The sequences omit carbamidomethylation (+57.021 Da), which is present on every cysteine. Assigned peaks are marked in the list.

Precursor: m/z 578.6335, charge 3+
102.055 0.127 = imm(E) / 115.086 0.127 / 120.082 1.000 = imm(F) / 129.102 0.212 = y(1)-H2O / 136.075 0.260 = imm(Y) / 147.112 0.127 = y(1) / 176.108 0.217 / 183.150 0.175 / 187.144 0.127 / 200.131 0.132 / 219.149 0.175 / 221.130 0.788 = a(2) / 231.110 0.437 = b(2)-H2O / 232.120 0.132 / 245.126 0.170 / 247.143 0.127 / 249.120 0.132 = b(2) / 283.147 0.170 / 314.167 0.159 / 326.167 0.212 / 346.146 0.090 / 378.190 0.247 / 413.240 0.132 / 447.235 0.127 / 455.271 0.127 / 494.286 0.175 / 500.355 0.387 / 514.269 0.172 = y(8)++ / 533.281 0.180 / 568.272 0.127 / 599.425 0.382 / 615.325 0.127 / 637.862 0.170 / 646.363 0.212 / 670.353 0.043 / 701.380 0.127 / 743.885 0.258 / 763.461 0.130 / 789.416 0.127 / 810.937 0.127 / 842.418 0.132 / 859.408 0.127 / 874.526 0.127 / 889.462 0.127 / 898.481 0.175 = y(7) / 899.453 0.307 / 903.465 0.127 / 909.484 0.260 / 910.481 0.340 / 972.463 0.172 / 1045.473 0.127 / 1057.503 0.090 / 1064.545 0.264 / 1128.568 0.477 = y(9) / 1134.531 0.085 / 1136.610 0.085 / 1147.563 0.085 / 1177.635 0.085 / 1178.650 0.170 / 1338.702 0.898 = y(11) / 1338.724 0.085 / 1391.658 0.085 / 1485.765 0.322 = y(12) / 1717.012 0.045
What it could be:
- FTFPLTELM[Oxidation]EAYKK - 0.90
Mods: oxidation on M9
Elemental formula: C82H124N16O23S
Cleavages seen: 6 of 13
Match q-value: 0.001
From protein: Uncharacterized protein LOC122145625 (LOC122145625, A0A9Q9Y9F5)
Location: 149-162
Protein's organism: Cyprinus carpio
Neutral mass: 1732.879 Da

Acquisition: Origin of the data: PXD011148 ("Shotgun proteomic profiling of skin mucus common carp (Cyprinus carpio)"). Organism of origin: Cyprinus carpio. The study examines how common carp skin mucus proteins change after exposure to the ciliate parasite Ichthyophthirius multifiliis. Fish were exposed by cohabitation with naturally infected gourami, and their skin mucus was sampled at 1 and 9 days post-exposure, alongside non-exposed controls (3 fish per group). Proteins were cut into peptides with trypsin. Spectra from TripleTOF 5600.